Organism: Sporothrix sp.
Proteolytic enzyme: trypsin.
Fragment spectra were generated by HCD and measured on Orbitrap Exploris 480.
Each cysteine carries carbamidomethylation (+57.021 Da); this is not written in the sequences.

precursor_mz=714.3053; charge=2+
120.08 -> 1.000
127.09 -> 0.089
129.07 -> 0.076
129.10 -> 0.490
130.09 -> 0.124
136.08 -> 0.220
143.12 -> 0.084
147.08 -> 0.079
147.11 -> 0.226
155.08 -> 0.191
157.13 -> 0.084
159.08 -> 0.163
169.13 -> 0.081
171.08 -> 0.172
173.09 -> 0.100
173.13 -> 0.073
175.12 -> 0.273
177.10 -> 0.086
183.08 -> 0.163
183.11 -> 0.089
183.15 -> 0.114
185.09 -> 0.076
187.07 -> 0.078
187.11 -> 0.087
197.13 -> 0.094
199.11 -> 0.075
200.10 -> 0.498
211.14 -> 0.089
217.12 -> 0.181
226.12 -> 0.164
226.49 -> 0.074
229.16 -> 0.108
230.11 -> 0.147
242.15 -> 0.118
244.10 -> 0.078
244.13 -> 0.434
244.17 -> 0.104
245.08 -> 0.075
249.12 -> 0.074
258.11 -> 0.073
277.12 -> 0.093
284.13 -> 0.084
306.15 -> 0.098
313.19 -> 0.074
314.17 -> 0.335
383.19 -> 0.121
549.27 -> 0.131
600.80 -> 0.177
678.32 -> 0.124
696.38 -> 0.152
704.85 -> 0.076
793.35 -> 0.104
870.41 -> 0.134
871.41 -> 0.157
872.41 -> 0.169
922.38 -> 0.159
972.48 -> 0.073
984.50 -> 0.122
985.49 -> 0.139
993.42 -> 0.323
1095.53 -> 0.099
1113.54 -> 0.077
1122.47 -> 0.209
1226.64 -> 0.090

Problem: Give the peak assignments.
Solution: Imm-F (120.08), y1-H2O (129.10), y1-NH3 (130.09), y1 (147.11), b2 (159.08), b3 (306.15), y4 (549.27), y5 (678.32), y6 (793.35), y7 (922.38), y8 (993.42), y9 (1122.47)

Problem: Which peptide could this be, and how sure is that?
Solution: TGFEAEDECIEK, 99%

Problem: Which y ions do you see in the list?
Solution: y1, y4, y5, y6, y7, y8 and y9.

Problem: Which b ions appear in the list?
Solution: b2 and b3.

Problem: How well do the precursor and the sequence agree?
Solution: Taking 714.3034 as the calculated m/z, the error equals +2.7 ppm.